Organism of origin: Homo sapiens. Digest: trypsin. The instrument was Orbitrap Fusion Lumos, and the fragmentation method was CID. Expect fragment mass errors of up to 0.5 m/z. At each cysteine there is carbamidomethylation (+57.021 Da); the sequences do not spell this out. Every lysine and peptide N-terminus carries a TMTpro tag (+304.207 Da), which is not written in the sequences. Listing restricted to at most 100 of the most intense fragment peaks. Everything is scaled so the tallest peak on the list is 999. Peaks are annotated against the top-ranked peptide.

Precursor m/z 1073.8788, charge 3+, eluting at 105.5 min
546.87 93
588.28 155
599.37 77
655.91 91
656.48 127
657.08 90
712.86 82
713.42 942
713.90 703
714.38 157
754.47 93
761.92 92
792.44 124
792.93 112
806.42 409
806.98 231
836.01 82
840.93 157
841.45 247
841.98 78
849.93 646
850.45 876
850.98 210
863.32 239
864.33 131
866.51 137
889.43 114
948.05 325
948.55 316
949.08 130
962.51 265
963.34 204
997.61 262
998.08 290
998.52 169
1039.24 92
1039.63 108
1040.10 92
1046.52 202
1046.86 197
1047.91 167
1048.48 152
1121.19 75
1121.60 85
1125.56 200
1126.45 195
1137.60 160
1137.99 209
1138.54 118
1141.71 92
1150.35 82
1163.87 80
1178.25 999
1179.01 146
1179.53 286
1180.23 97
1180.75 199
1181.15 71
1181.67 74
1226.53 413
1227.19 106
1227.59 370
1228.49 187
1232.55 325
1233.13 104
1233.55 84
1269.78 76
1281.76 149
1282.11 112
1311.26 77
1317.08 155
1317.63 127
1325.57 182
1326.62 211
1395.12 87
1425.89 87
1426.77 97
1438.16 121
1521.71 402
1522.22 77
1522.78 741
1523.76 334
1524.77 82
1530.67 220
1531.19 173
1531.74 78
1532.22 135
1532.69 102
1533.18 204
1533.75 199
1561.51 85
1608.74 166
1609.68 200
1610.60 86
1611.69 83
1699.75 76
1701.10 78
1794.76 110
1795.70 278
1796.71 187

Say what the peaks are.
{"588.28": "y(5)", "863.32": "y(7)", "962.51": "y(8)", "1125.56": "y(9)", "1226.53": "y(10)", "1325.57": "y(11)", "712.86": "y(12)^2", "1521.71": "y(13)", "1608.74": "y(14)", "1794.76": "y(15)", "866.51": "b(2)", "546.87": "b(4)^2", "655.91": "b(6)^2", "1425.89": "b(7)", "806.42": "b(8)^2", "850.45": "b(9)^2", "948.05": "b(11)^2", "997.61": "b(12)^2", "1438.16": "b(19)^2", "1039.24": "b(13)-18^2", "864.33": "y(7) 13C", "963.34": "y(8) 13C", "1426.77": "b(7) 13C", "1609.68": "y(14) 13C"}

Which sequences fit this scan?
* KEPEAFDWSPVVTYVCDLEGNR [very high]

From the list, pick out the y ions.
y5, y7, y8, y9, y10, y11, y12, y13, y14 and y15.

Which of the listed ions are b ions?
b2, b4, b6, b7, b8, b9, b11, b12 and b19.